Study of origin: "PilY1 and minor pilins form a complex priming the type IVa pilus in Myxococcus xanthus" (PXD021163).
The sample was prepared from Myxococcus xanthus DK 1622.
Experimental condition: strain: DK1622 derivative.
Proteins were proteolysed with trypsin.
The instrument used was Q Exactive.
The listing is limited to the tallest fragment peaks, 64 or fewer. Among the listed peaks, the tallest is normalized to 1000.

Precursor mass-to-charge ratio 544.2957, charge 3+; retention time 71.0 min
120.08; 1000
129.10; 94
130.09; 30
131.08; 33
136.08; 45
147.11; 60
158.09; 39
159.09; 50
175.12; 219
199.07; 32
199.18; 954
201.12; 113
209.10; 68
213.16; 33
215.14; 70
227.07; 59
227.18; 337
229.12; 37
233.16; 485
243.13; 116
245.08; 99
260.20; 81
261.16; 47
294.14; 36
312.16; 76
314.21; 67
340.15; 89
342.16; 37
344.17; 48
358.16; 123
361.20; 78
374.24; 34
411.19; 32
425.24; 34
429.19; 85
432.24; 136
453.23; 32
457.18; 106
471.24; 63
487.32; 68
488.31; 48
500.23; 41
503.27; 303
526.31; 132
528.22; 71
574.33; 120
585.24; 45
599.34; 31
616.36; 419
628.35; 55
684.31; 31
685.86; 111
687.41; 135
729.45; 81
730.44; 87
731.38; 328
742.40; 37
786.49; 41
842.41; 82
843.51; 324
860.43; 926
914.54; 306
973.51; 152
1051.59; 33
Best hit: FIDGFHAGVLANTLR - 99%
Mods: none
Theoretical neutral mass: 1629.8627 Da
Precursor error: +1.6 ppm
Bond coverage: 10 of 14
Organism: Myxococcus xanthus
Peak assignments: [(175.12, "y1"), (574.33, "y5"), (687.41, "y6"), (786.49, "y7"), (843.51, "y8"), (914.54, "y9"), (526.31, "y10^2+"), (628.35, "y12^2+"), (685.86, "y13^2+"), (742.40, "y14^2+"), (261.16, "b2"), (158.09, "y1-17"), (233.16, "a2"), (342.16, "internal-GFH"), (457.18, "internal-DGFH"), (120.08, "imm F")]